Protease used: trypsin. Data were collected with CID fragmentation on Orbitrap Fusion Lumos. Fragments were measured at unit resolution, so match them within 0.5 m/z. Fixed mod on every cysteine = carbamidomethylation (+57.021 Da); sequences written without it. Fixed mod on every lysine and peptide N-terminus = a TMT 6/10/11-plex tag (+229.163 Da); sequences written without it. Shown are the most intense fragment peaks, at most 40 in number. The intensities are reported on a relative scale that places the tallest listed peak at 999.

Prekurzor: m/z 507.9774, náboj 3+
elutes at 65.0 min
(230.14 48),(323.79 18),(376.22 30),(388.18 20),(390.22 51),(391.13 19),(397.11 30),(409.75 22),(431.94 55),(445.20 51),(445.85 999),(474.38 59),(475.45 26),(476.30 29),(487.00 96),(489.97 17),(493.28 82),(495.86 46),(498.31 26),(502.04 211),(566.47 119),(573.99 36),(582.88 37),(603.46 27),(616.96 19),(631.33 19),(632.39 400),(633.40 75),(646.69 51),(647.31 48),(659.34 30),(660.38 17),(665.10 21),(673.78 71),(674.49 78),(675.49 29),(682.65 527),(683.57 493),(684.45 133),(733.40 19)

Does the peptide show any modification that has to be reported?
None to report.

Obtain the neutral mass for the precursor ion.
Neutral mass: 1520.910 Da; formula: (m/z − 1.00728) × 3.

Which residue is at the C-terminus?
That is lysine (K).

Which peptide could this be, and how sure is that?
#1 SKTDGAQK, confident

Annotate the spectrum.
376.22,y1
445.85,b4++
474.38,b5++
502.04,precursor-H2O+++
573.99,b7++
603.46,y7++
632.39,y4
633.40,y4 13C
674.49,b2
675.49,b2 13C